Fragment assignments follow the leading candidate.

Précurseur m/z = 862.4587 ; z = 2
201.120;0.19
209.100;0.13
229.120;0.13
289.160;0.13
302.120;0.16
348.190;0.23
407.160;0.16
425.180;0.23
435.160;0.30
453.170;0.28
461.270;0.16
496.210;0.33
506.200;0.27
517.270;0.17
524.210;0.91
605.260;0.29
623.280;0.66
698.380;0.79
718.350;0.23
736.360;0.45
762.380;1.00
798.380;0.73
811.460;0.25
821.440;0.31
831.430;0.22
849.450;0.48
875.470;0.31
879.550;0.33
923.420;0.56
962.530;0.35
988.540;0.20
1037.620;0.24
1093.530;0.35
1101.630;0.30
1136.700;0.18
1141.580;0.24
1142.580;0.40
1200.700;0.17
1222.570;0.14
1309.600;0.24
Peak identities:
348.190	y4
461.270	y5
762.380	y8
875.470	y9
988.540	y10
1101.630	y11
1200.700	y12
453.170	b4
524.210	b5
623.280	b6
736.360	b7
849.450	b8
962.530	b9
435.160	b4-H2O
506.200	b5-H2O
605.260	b6-H2O
718.350	b7-H2O
831.430	b8-H2O
425.180	a4
Plausible peptides: {"EGEHAVLLLP[Oxidation]GMLGSGK": "60%", "EGEHAVLLLPGM[Oxidation]LGSGK": "40%"}
Localization is not certain.
Protein's organism: Rattus norvegicus

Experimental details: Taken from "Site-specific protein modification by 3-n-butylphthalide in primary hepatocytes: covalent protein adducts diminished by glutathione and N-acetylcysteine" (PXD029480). The sample was prepared from Rattus norvegicus. The study compares the hepatotoxicity of 3-n-butylphthalide and its major metabolites in primary human and rat hepatocytes, and maps covalent protein adducts formed by the reactive metabolite 3-OH-NBP. It also tests whether glutathione or N-acetylcysteine reduces these adducts. The single deposited run appears to be a control sample from rat hepatocytes. The protease here was trypsin. What were the spectra measured on? Q Exactive HF-X.